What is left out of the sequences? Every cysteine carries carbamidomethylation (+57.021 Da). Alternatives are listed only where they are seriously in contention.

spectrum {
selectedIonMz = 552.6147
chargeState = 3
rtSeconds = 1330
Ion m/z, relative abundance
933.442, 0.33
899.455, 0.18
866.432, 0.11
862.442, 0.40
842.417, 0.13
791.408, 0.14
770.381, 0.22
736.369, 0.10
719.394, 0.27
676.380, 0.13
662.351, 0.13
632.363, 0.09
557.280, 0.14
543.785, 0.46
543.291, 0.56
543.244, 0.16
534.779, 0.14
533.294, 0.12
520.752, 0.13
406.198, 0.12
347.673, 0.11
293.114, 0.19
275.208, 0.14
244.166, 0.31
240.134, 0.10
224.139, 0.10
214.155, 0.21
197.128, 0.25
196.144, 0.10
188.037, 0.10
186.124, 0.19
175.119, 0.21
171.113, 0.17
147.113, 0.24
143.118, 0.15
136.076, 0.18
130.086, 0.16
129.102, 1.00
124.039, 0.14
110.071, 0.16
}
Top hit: GKYELAQM(+15.99)SVEEKK
Probability correct: 99%
Modified residues: oxidation on M8 | Molecular formula: C71H118N18O25S | Theoretical neutral mass: 1654.8236 Da | Mass error: -0.8 ppm | Precursor neutral mass: 1654.822 Da | Residues whose order the peaks leave open: G1-K2, Y3-A6
Peak identities: {"y1-H2O": 129.102, "y1-NH3": 130.086, "imm Y": 136.076, "y1": 147.113, "b2": 186.124, "y2": 275.208, "int YEL": 406.198, "y4": 533.294, "y5": 632.363, "b6": 662.351, "y6": 719.394, "y7": 866.432}

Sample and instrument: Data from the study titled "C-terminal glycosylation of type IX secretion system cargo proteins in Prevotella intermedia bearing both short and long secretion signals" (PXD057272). The sample was prepared from Prevotella intermedia ATCC 25611 = DSM 20706. The sample: strain: ATCC 25611; medium: brain-heart infusion and tryptic soy broth with hemin, vitamin K and cysteine; time: 24 h growth. For digestion, trypsin was used. Acquisition was done on Orbitrap Fusion Lumos.